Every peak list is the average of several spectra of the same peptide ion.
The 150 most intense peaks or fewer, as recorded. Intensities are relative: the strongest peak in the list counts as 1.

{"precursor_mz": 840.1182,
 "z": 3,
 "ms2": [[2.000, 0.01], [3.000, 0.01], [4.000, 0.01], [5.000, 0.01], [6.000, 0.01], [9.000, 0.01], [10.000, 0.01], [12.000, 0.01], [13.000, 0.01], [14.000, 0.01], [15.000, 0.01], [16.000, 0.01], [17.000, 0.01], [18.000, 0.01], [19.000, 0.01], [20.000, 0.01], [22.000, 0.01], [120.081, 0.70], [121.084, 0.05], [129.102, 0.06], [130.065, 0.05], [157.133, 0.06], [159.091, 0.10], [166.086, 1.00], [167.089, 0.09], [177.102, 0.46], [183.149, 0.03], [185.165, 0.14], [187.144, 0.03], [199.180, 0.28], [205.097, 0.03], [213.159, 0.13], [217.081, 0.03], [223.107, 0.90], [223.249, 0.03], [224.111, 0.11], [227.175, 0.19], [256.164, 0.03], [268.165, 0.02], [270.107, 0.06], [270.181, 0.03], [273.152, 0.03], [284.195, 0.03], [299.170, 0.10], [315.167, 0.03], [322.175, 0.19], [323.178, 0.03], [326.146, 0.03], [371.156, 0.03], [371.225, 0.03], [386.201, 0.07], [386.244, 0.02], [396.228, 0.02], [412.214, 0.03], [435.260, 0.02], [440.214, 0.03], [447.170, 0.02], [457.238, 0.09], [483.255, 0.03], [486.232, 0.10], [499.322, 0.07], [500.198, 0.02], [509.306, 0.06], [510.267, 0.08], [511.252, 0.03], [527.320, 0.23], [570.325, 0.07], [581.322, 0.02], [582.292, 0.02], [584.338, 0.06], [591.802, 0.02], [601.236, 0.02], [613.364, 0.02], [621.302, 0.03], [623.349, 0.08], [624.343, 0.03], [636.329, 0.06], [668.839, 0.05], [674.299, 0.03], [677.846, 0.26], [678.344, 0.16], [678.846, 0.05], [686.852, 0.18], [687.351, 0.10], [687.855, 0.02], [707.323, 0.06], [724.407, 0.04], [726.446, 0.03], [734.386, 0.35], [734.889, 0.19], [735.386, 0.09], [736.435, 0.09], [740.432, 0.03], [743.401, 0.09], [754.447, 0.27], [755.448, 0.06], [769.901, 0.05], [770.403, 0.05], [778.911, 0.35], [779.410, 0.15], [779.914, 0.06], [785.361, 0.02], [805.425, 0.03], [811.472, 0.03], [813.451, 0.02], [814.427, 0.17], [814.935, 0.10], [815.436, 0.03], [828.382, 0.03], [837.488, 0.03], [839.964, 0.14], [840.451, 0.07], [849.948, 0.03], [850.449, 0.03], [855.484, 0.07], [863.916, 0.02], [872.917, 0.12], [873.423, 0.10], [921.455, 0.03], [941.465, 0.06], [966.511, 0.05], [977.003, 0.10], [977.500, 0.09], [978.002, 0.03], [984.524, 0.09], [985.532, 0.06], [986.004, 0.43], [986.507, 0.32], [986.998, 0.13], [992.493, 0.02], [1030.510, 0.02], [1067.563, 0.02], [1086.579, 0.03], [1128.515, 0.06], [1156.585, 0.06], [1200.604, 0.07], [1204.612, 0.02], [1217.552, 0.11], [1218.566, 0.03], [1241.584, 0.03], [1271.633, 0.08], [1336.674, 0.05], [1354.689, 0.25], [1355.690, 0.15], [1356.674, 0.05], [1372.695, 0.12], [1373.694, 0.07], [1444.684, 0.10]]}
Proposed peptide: IIGSGVGGITETDATLAAASNAILVGF 0.99
PTMs: none
Chemical formula: C111H184N28O38
Explained intensity: 48%
Bonds covered: 15 of 26
Source protein: Translation initiation factor IF-2 (infB, P0A705)
Location: 720-746
Ion assignments:
y1 +F 166.086
y2 +G 223.107
y3 +V 322.175
y4 +L 435.260
b2 +II 227.175
b3 +G 284.195
b4 +S 371.225
b6 +GV 527.320
b7 +G 584.338
b9 +GI 754.447
b10 +T 855.484
b11 +E 984.524
b13 +TD 1200.604
b14 +A 1271.633
b15 +T 1372.695
y2-H2O 205.097
b6-H2O 509.306
b8-H2O 623.349
b9-H2O 736.435
b10-H2O 837.488
b11-H2O 966.511
b12-H2O 1067.563
b15-H2O 1354.689
a2 199.180
a6 499.322
a9 726.446
internal LV-CO 185.165
internal LV 213.159
internal TD 217.081
internal LAA 256.164
internal LVG 270.181
internal NAI 299.170
internal IGSG 315.167
internal SNAI 386.201
internal TETD 447.170
Imm-F 120.081
Imm-F isotope 121.084
y1 isotope 167.089
y2 isotope 224.111
y3 isotope 323.178
b8-H2O isotope 624.343
b9 isotope 755.448
b11 isotope 985.532
b15-H2O isotope 1355.690
b15-H2O 2nd isotope 1356.674
b15 isotope 1373.694

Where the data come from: Organism: Escherichia coli. The method of fragmentation was HCD.